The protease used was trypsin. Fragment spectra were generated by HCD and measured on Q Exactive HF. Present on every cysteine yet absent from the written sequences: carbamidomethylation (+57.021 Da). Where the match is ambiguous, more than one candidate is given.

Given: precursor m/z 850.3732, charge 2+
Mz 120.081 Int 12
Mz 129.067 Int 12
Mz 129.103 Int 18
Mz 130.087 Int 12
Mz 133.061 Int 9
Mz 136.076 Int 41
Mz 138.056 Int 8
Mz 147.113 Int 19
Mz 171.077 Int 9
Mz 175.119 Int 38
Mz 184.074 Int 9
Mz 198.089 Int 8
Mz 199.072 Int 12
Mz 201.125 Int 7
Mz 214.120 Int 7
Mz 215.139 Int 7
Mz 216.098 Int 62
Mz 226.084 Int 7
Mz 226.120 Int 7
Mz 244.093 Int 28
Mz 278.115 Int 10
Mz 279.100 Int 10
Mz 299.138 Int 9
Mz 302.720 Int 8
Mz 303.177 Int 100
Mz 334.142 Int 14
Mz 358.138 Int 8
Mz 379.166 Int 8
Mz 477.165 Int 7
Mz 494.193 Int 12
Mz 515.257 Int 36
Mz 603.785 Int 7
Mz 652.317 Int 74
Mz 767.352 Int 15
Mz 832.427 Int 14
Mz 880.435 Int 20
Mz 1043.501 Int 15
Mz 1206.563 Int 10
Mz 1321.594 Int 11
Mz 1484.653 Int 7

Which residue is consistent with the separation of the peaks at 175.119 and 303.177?
Gap 128.058: glutamine (Q), residue mass 128.059.

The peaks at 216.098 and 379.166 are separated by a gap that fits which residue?
That is a gap of 163.068, so it matches tyrosine (Y) (residue mass 163.063).

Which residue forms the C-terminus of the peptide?
Arginine [R].

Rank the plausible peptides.
TNYDYYLDHPDQR
Confidence: 0.99

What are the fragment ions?
175.12 = y1 | 303.18 = y2 | 515.26 = y4 | 652.32 = y5 | 767.35 = y6 | 880.44 = y7 | 1043.50 = y8 | 1206.56 = y9 | 603.79 = y9^2+ | 1321.59 = y10 | 1484.65 = y11 | 216.10 = b2 | 379.17 = b3 | 494.19 = b4 | 198.09 = b2-H2O | 199.07 = b2-NH3 | 477.17 = b4-NH3 | 244.09 = internal DQ | 278.12 = internal NY | 279.10 = internal YD | 136.08 = Y immonium

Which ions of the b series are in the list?
b2, b3 and b4.

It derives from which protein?
DnaJ homolog dnj-2 (dnj-2, Q17433, Caenorhabditis elegans), residues 99 to 111.

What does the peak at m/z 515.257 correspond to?
The ion observed at m/z 515.257 is y4. It represents the last 4 residues (PDQR), charge 1+.

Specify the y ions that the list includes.
y1, y2, y4, y5, y6, y7, y8, y9, y10 and y11.